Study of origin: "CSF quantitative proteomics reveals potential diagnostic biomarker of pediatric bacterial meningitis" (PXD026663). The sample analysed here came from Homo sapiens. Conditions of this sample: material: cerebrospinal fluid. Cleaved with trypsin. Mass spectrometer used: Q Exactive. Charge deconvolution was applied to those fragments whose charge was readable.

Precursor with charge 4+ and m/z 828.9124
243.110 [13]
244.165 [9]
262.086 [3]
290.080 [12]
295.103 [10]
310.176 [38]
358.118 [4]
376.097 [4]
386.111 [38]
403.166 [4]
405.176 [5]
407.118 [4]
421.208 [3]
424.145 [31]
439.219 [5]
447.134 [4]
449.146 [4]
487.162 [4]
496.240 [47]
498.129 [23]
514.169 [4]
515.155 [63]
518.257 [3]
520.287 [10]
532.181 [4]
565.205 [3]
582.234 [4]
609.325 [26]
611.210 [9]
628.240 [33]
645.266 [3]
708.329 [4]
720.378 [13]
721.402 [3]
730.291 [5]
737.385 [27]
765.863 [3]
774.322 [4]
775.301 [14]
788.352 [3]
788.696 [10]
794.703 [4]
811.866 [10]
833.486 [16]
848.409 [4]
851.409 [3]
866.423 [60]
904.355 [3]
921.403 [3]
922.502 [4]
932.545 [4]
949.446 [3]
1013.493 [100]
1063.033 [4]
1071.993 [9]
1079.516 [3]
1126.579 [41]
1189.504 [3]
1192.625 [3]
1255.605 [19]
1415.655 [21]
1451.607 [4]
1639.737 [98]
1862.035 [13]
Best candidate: SC[Carbamidomethyl]RPNDVTC[Carbamidomethyl]VFDPVH[Carbamidomethyl]TISHTVISLPTFR - 35%
Peaks accounted for: {"520.29": "y4", "833.49": "y7", "932.55": "y8", "1862.04": "y16", "730.29": "b6", "1189.50": "b10", "1451.61": "b12", "921.40": "b15(2+)", "1071.99": "b18(2+)", "922.50": "y16-H2O(2+)"}